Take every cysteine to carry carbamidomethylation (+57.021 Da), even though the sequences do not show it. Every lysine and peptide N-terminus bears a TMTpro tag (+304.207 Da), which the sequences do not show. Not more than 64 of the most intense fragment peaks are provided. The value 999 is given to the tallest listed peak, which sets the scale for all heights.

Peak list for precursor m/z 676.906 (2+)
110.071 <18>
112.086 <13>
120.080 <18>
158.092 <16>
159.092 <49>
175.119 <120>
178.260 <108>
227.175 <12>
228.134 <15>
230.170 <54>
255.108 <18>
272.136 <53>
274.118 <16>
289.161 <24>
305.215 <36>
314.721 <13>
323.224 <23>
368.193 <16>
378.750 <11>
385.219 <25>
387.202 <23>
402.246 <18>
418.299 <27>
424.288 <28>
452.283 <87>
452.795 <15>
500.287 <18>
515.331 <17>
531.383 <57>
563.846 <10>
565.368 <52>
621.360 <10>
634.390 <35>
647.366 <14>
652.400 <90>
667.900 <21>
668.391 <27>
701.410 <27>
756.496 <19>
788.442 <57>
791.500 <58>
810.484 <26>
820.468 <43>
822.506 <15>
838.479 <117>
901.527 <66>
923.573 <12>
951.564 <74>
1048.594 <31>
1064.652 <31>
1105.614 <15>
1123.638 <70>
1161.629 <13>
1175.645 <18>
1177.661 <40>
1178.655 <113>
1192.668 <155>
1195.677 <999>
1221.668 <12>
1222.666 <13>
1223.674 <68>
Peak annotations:
112.086 → Imm-R-NH3
120.080 → Imm-F
158.092 → y1-NH3+
159.092 → Imm-W
175.119 → y1+
272.136 → y2-NH3+
289.161 → y2+
305.215 → cleaved tag
385.219 → y3-NH3+
387.202 → int(LSW)
402.246 → y3+
424.288 → a1+
452.283 → b1+
500.287 → int(LSWI)
515.331 → y4+
565.368 → b2+
634.390 → b3-H2O+
652.400 → b3+
667.900 → precursor-H2O++
668.391 → precursor-NH3++
701.410 → y5+
788.442 → y6+
810.484 → a4+
820.468 → b4-H2O+
838.479 → b4+
901.527 → y7+
923.573 → a5+
951.564 → b5+
1064.652 → b6+
Potential peptides:
#1 FLSWILNR (prob. 0.99)
Modifications: only the fixed ones
Calculated mass: 1351.7937 Da
Bond coverage: 7 of 7
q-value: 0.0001
Source protein: Asparagine--tRNA ligase, cytoplasmic (Nars1, Q8BP47)
Position in protein: 534-541
Taxon: Mus musculus

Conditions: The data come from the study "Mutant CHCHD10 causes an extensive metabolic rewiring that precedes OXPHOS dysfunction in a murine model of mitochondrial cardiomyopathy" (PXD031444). Sample: Mus musculus. Sample details: material: heart. Digestion protease: trypsin. Fragmentation: HCD; instrument: Orbitrap Fusion Lumos.